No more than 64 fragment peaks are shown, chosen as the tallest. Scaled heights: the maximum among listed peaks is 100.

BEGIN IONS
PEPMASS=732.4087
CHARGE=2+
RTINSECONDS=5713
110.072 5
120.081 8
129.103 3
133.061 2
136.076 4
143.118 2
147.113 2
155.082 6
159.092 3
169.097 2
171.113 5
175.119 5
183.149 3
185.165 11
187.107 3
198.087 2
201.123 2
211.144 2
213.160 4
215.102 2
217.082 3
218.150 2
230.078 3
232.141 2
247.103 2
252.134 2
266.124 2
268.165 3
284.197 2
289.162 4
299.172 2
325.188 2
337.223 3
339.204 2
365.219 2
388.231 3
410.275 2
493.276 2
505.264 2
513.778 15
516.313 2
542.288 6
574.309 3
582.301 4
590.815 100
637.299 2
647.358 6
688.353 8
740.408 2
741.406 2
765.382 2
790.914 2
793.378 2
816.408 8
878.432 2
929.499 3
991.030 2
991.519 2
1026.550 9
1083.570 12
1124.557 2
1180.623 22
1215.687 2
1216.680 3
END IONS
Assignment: LGLPGPLQNWVNR
Chance of being right: 99%
Next best: n/a
Mods: none
Chemical formula: C67H106N20O17
Precursor mass error: -1.1 ppm
Intensity explained: 72%
Bond coverage: 11 of 12
Protein: LysM peptidoglycan-binding domain-containing protein (EHO51_14190, A0A3G8M8A2)
Neutral mass: 1462.803 Da
Residues the ladder does not order: L1-G2
Fragment assignments:
* 175.119 = y1
* 289.162 = y2
* 388.231 = y3
* 574.309 = y4
* 688.353 = y5
* 816.408 = y6
* 929.499 = y7
* 1026.550 = y8
* 513.778 = y8++
* 1083.570 = y9
* 542.288 = y9++
* 1180.623 = y10
* 590.815 = y10++
* 647.358 = y11++
* 171.113 = b2
* 284.197 = b3
* 505.264 = y8-NH3++
* 582.301 = y10-NH3++
* 143.118 = a2
* 155.082 = internal PG
* 183.149 = internal LP-CO
* 211.144 = internal LP
* 252.134 = internal PGP
* 268.165 = internal GLP
* 325.188 = internal GLPG
* 339.204 = internal PLQ
* 365.219 = internal LPGP
* 493.276 = internal PGPLQ
* 159.092 = immonium W

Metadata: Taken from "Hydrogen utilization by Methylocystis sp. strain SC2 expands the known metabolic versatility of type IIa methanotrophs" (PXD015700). The sample analysed here came from Methylocystis hydrogenophila. The sample: strain: SC2; material: cells. Proteolysis: trypsin. The instrument in this experiment was Q Exactive.